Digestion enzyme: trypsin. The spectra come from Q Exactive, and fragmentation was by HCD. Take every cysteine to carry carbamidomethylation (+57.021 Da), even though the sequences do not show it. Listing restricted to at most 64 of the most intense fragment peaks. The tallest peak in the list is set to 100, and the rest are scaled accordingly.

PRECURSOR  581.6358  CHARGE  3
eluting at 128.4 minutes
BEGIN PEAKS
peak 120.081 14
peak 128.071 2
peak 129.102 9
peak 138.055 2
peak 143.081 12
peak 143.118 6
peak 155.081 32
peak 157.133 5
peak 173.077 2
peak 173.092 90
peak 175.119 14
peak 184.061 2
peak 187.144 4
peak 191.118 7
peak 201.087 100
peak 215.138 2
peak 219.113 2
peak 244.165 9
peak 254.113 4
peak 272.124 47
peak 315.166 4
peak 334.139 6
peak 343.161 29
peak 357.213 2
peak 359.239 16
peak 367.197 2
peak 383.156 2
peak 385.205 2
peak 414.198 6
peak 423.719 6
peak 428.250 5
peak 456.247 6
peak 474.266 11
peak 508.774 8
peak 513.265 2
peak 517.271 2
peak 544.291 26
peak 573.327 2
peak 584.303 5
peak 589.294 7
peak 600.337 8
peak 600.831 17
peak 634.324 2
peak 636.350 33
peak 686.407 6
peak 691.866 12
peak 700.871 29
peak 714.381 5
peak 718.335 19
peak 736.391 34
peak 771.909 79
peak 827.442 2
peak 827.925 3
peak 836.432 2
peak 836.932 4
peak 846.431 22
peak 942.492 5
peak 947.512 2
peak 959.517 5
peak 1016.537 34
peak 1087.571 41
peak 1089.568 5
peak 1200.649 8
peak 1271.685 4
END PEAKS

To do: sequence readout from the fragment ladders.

Since the precursor at m/z 581.6358 has charge 3+, its neutral mass is 1741.886 Da.

For the y series, read from the C-terminus and start from water plus a proton (19.018):
y1 175.119: +156.101 = R
y3 359.239: +184.120 = a gap consistent with A + L/I
y4 474.266: +115.027 = D
y5 589.294: +115.028 = D
y6 718.335: +129.041 = E
y7 846.431: +128.096 = K
y8 959.517: +113.086 = L/I
y9 1016.537: +57.020 = G
y10 1087.571: +71.034 = A
y11 1200.649: +113.078 = L/I
y12 1271.685: +71.036 = A
MH+ - last y ion: 471.21 = a stretch that the mass alone does not identify

Beginning at a proton (1.007), read the b ions from the N-terminus:
b2 201.087: +200.080 = a gap consistent with A + E
b3 272.124: +71.037 = A
b4 343.161: +71.037 = A

The complement of y 1271.685 lies 129.05 from b 343.161: E

So far the sequence reads [gap 200.080]AAEALAGLKEDD[gap 184.120]R, with masses in place of the unread parts. Each L may be isoleucine.

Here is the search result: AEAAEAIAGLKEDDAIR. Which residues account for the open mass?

200.080 = AE (calculated 200.080)
184.120 = AI (calculated 184.121)
Calculated mass 1741.885 Da; observed 1741.886 Da.

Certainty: 99%
Interpreted peaks: AA internal at 143.081; a2 at 173.092; y1 at 175.119; b2 at 201.087; b3-H2O at 254.113; b3 at 272.124; a4 at 315.166; b4 at 343.161; y3 at 359.239; AEAI internal at 385.205; y7++ at 423.719; GLKE internal at 428.250; y4 at 474.266; y9++ at 508.774; y10++ at 544.291; y5 at 589.294; y11++ at 600.831; y12++ at 636.350; y13-H2O++ at 691.866; y13++ at 700.871; y6 at 718.335; y14++ at 736.391; y15++ at 771.909; y16++ at 836.432; y16++ isotope at 836.932; y7 at 846.431; y8-NH3 at 942.492; y8 at 959.517; y9 at 1016.537; y10 at 1087.571; y11 at 1200.649; y12 at 1271.685